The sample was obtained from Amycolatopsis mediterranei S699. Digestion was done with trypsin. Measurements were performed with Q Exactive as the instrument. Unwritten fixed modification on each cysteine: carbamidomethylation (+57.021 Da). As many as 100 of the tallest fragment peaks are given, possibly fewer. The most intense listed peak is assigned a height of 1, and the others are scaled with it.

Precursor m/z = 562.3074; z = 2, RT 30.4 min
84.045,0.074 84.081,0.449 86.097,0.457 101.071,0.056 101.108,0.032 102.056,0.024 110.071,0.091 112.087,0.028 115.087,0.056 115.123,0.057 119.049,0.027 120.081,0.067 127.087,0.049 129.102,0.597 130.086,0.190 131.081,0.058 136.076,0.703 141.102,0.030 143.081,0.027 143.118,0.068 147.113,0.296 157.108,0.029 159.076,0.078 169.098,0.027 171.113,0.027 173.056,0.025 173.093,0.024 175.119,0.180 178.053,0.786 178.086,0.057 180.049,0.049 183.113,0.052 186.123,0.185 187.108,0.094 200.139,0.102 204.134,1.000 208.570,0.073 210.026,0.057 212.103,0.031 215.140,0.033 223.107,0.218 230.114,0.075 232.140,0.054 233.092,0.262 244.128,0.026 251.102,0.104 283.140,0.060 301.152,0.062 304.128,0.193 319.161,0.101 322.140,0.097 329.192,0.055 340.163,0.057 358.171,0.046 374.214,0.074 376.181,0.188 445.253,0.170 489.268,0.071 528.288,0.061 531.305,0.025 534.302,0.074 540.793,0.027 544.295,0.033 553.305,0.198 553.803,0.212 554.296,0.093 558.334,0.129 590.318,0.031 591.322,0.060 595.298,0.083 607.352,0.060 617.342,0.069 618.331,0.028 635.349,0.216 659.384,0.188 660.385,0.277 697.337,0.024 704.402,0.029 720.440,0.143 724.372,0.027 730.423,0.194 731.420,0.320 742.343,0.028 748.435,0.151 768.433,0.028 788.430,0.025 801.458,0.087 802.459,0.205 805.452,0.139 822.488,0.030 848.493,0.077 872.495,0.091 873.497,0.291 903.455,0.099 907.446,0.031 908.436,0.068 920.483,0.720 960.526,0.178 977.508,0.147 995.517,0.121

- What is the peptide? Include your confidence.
  RLTYTLGDGK, probability 0.99

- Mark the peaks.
  147.113 y1, 204.134 y2, 319.161 y3, 376.181 y4, 489.268 y5, 590.318 y6, 534.302 b4, 635.349 b5, 748.435 b6, 805.452 b7, 920.483 b8, 977.508 b9, 129.102 y1-H2O, 130.086 y1-NH3, 186.123 y2-H2O, 187.108 y2-NH3, 301.152 y3-H2O, 358.171 y4-H2O, 617.342 b5-H2O, 618.331 b5-NH3, 730.423 b6-H2O, 731.420 b6-NH3, 788.430 b7-NH3, 903.455 b8-NH3, 607.352 a5, 720.440 a6, 553.305 precursor-H2O²⁺, 553.803 precursor-NH3²⁺, 143.118 int(LG-CO), 171.113 int(LG), 173.056 int(GD), 215.140 int(LT), 84.081 imm K-NH3, 86.097 imm L/I, 101.108 imm K, 112.087 imm R-NH3, 136.076 imm Y
Probably co-isolated: YSAAATIAAQR, charge 2, m/z 561.80; its peaks: 175.119 y1, 251.102 b2, 322.140 b3, 374.214 y3, 445.253 y4, 558.334 y5, 659.384 y6, 801.458 y8, 872.495 y9